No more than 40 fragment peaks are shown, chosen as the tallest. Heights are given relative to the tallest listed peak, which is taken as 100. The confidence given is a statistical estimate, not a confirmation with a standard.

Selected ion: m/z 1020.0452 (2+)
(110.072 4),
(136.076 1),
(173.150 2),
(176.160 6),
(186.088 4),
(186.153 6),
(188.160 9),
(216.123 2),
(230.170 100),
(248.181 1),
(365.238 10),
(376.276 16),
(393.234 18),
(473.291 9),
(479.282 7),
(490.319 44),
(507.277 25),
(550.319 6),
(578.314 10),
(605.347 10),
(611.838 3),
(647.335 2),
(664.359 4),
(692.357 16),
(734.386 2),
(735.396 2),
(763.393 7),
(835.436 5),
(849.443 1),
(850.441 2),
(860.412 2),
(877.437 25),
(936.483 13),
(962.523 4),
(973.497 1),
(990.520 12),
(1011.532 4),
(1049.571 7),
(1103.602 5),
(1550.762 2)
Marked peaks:
mz,ion
376.276,y1
490.319,y2
605.347,y3
734.386,y4
835.436,y5
936.483,y6
1049.571,y7
393.234,b1
507.277,b2
578.314,b3
692.357,b4
763.393,b5
877.437,b6
990.520,b7
1103.602,b8
473.291,y2-NH3
860.412,b6-NH3
973.497,b7-NH3
365.238,a1
479.282,a2
550.319,a3
664.359,a4
735.396,a5
849.443,a6
962.523,a7
1011.532,parent-NH3++
186.088,internal NA
136.076,immonium Y
230.170,intact tag
Best hit: [TMT6plex]-YNANANIITTEDNK[TMT6plex] (99%)
Mods: a TMT 6/10/11-plex tag on the N-terminus and a TMT 6/10/11-plex tag on K14
Molecular formula: C82[13C]8H145N21[15N]2O30
Monoisotopic mass: 2038.0737 Da
Explained intensity: 91%
Source protein: Filamin-A-interacting protein 1 (Filip1, Q9CS72)
Location: 1053-1066
Protein's organism: Mus musculus
Precursor neutral mass: 2038.076 Da
Order not shown by the fragments: none

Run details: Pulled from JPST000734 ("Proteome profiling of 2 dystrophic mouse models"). Source species: Mus musculus. Conditions of this sample: strain: C57BL/6 background; material: tibialis anterior muscle; health: mixed: healthy and Duchenne muscular dystrophy models; time: 80 weeks of age; multiplexed genotypes: wild type, mdx, mdx52 (3 mice each); fraction: IEF fraction 46. Proteins were proteolysed with trypsin. Fragmentation was carried out by HCD, with Q Exactive as the instrument.